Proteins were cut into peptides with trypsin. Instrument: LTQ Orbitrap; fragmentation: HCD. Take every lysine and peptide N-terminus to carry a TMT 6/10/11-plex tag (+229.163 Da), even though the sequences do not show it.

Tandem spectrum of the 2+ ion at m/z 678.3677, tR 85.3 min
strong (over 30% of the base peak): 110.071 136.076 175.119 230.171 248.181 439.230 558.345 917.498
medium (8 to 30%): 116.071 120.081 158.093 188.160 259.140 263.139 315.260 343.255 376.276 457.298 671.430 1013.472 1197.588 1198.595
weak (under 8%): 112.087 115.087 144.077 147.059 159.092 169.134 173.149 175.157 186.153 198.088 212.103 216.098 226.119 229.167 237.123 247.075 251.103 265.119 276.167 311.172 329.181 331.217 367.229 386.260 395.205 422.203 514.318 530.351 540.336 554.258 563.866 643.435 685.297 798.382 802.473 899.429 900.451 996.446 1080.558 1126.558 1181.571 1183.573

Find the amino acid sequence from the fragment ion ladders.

The precursor ion at m/z 678.3677 carries charge 2+, so its neutral mass is 1354.721 Da.

The y series goes from the C-terminus, and its starting value is water plus a proton (19.018):
y1 175.119: +156.101 = R
y2 276.167: +101.048 = T
y3 439.230: +163.063 = Y
y4 554.258: +115.028 = D
y5 685.297: +131.039 = M
y6 798.382: +113.085 = L/I
y7 899.429: +101.047 = T
y8 1013.472: +114.043 = N
Gap between the last y ion and the whole peptide (MH+): 342.26 = L/I with the terminal +229.16

Stepping through the b ions from the N-terminus, beginning from a proton (1.007):
b1 343.255: +342.248 = L/I with the terminal +229.16
b2 457.298: +114.043 = N
b3 558.345: +101.047 = T
b4 671.430: +113.085 = L/I
b5 802.473: +131.043 = M
b6 917.498: +115.025 = D
b7 1080.558: +163.060 = Y
(MH+ - H2O) less the final b ion: 257.16 = a gap that may be R + T (this step gives no order)

LNTIMDYTR, calculated mass 1354.712 Da, is the peptide that was matched. The steps do not tell L from I, so the letters chosen there are not shown by the ladders.

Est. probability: 90%
Peak annotations: whole tag at 230.171; y1 at 175.119; y3 at 439.230; Y immonium at 136.076; b6 at 917.498; b3 at 558.345; b4 at 671.430; b1 at 343.255; a1 at 315.260; y8 at 1013.472; y2-17 at 259.140; y1-17 at 158.093; b2 at 457.298; a3 at 530.351; b5 at 802.473; R-17 immonium at 112.087; a4 at 643.435; int NT at 216.098; y2 at 276.167; int YT at 265.119; y3-17 at 422.203; int YT-28 at 237.123; b3-18 at 540.336; y6 at 798.382; int NT-18 at 198.088; y8-17 at 996.446; y4 at 554.258; int MD at 247.075; b7 at 1080.558; int NTI-18 at 311.172; y7 at 899.429; int NTI at 329.181; y5 at 685.297